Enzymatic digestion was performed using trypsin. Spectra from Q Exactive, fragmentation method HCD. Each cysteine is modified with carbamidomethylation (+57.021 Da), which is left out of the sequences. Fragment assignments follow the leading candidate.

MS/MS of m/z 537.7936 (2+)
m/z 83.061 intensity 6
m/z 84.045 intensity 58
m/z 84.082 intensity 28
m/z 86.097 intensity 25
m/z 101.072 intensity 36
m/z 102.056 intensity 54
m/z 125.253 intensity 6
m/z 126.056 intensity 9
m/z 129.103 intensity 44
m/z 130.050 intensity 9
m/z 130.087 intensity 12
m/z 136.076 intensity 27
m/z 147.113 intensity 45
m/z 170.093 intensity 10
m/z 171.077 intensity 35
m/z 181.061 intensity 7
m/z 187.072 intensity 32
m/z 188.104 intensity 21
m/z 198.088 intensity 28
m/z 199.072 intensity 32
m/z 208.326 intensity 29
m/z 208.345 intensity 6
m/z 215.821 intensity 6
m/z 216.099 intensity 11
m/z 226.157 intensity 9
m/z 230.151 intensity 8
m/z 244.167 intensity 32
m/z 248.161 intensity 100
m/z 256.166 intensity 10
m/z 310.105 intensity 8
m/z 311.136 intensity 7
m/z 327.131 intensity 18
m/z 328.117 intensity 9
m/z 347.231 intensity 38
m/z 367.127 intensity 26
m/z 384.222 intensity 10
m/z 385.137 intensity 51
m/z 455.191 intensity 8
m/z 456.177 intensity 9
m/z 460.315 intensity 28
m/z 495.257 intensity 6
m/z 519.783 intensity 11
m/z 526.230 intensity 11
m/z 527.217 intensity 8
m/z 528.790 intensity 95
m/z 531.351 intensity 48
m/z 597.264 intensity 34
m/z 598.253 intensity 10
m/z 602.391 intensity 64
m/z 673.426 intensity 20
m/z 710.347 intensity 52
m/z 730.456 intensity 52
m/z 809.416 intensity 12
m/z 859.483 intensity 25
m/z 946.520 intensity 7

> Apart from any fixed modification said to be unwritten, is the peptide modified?
None to report.

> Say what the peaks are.
imm E-H2O 84.045
imm K-NH3 84.082
imm L/I 86.097
a1 101.072
imm E 102.056
y1-H2O 129.103
y1-NH3 130.087
y1 147.113
internal-EG 187.072
a2 188.104
b2-H2O 198.088
b2-NH3 199.072
b2 216.099
y2-H2O 230.151
y2 248.161
internal-AAL 256.166
b3-H2O 327.131
b3-NH3 328.117
y3 347.231
b4-NH3 385.137
b5-H2O 455.191
b5-NH3 456.177
y4 460.315
b6-H2O 526.230
b6-NH3 527.217
precursor-H2O^2 528.790
y5 531.351
b7-H2O 597.264
b7-NH3 598.253
y6 602.391
y7 673.426
b8-H2O 710.347
y8 730.456
b9-H2O 809.416
y9 859.483
y10 946.520

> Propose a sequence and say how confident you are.
QSEGAAALVTK
Probability correct: 0.99

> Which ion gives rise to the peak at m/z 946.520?
m/z 946.520 is identified as y10, representing the last 10 residues (SEGAAALVTK), charge 1+.

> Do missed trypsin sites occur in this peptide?
No, none.

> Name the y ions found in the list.
y1, y2, y3, y4, y5, y6, y7, y8, y9 and y10.